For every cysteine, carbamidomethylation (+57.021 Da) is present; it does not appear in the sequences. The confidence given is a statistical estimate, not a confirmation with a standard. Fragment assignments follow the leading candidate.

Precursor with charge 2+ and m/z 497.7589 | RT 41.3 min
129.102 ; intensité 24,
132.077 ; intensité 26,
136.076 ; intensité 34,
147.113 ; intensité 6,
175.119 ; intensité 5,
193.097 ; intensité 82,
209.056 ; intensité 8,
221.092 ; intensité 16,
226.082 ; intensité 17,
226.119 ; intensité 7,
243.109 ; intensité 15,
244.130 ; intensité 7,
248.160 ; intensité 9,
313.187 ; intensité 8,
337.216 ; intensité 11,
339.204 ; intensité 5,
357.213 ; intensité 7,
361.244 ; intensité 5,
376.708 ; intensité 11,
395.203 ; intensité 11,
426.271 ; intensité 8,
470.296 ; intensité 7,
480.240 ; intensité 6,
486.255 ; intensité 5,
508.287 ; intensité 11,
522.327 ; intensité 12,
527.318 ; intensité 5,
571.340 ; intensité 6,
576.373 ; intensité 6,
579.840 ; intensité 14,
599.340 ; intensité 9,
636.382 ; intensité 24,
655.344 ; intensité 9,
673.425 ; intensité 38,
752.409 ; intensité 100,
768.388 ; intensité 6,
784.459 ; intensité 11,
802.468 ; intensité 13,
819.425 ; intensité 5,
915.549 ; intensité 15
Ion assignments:
imm Y: 136.076
y1+: 175.119
b2-NH3+: 226.082
b2+: 243.109
y6++: 376.708
y3+: 395.203
y4+: 508.287
y6+: 752.409
Proposed peptides:
1. NQPFLGYR [99%]
Molecular formula: C46H67N13O12
Calculated mass: 993.5032 Da
Precursor mass error: +0.0 ppm
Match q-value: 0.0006
From protein: Long-chain fatty acid transport protein 5 (Slc27a5, Q4LDG0)
Residues: 501-508
Taxon: Mus musculus
Order not fixed by the main ion series: N1-Q2, P3-F4, G6-Y7
Probably co-isolated: GYLDKLEPSKITK (3+, m/z 497.95): y1+ 147.113, b2+ 221.092, y2+ 248.160, y3+ 361.244, y5+ 576.373, y6+ 673.425, y7+ 802.468, b7+ 819.425, y8+ 915.549

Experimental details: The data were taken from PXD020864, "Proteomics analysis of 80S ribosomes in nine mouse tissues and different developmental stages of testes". Sample: Mus musculus. Digestion was done with trypsin. The instrument in this experiment was Orbitrap Fusion Lumos; ions were fragmented by HCD.